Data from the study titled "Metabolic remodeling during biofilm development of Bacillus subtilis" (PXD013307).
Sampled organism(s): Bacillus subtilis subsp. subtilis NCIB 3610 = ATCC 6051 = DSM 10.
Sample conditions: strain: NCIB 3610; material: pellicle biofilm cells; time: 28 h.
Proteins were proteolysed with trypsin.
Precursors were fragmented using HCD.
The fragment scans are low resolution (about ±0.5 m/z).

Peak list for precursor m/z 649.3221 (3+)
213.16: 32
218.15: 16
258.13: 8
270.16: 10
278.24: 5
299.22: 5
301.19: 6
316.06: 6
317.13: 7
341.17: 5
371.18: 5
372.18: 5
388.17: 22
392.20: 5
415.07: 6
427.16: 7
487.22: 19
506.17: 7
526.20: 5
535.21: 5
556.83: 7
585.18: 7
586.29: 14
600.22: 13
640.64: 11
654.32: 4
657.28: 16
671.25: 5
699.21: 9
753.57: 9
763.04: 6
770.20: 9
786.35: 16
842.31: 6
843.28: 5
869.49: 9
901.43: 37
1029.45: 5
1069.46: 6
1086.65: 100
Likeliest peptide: KGYQYMAITDHSQYLK
Reliability: 0.90
Alternatives: n/a
PTMs: none | Calculated mass: 1944.9404 Da | Bond coverage: 2 of 15 | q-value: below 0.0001 | Observed mass: 1944.944 Da | Order not shown by the fragments: K1-A7, I8-D10, H11-K16
What each peak is: 388.17: y6++ | 842.31: b7 | 586.29: b10++ | 487.22: y8-H2O++ | 753.57: b13-H2O++